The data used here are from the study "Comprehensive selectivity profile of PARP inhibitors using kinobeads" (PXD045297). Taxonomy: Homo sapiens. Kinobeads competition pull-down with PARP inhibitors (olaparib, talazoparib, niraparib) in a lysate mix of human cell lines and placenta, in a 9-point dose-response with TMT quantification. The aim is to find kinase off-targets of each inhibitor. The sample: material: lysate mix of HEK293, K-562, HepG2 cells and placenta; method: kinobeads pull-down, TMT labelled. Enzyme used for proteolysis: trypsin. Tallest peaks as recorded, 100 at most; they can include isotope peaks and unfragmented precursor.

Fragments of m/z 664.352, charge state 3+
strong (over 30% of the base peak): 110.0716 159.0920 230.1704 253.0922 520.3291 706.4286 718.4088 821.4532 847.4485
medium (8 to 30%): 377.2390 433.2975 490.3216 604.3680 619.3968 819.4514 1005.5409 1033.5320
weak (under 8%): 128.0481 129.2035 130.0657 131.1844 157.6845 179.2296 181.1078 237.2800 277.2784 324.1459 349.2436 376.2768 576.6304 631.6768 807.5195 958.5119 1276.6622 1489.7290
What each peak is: 376.2768: y1; 433.2975: y2; 520.3291: y3; 619.3968: y4; 706.4286: y5; 821.4532: y6; 958.5119: y7; 377.2390: b1; 490.3216: b2; 604.3680: b3; 718.4088: b4; 847.4485: b5; 1033.5320: b6; 349.2436: a1; 819.4514: a5; 1005.5409: a6; 253.0922: int(HD); 324.1459: int(WH); 110.0716: imm H; 159.0920: imm W; 230.1704: cleaved tag
Suggested sequence: (tmt)-FINNEWHDSVSGK(tmt) [very strong]
Mods: a TMT 6/10/11-plex tag on the N-terminus and a TMT 6/10/11-plex tag on K13
Calculated monoisotopic mass: 1990.0314 Da
Share of listed intensity explained: 92%
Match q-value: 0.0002
From protein: Aldehyde dehydrogenase 1A1 (ALDH1A1, P00352)
Residues: 24-36
Taxon: Homo sapiens
Residues whose order the peaks leave open: none